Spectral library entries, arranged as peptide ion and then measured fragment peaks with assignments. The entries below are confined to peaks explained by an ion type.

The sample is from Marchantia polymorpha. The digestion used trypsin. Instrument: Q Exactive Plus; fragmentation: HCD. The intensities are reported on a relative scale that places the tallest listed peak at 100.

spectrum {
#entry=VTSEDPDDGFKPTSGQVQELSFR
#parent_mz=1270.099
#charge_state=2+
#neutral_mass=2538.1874
    175.119=9 "y(1)"
    409.220=9 "y(3)"
    522.303=7 "y(4)"
    660.300=15 "internal-PDDGFK"
    779.397=5 "y(6)"
    840.935=11 "y(15)(2+)"
    859.330=13 "b(8)"
    878.481=6 "y(7)"
    898.446=15 "y(16)(2+)"
    1004.489=100 "y(18)(2+)"
    1062.003=10 "y(19)(2+)"
    1150.575=6 "y(10)"
    1173.494=5 "b(11)-H2O"
    1191.503=6 "b(11)"
    1261.101=18 "precursor-H2O(2+)"
    1261.586=23 "precursor-NH3(2+)"
    1348.677=72 "y(12)"
    1476.765=10 "y(13)"
    1680.868=18 "y(15)"
}
Estimated probability: 0.99

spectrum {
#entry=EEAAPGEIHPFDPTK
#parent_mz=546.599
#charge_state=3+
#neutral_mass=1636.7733
    102.055=14 "a(1)"
    110.071=13 "immonium H"
    129.102=17 "y(1)-H2O"
    130.086=15 "y(1)-NH3"
    147.113=31 "y(1)"
    213.087=13 "internal-DP"
    231.097=29 "a(2)"
    241.081=28 "b(2)-H2O"
    248.160=14 "y(2)"
    259.092=18 "b(2)"
    284.124=54 "internal-PGE"
    312.118=97 "b(3)-H2O"
    330.129=9 "b(3)"
    345.213=100 "y(3)"
    352.683=9 "y(6)(2+)"
    355.161=10 "internal-APGE"
    397.208=14 "internal-PGEI"
    497.211=10 "internal-HPFD"
    534.266=40 "internal-PGEIH"
    570.786=14 "y(10)(2+)"
    619.313=98 "y(11)(2+)"
    704.360=61 "y(6)"
    841.418=18 "y(7)"
}
Estimated probability: 0.99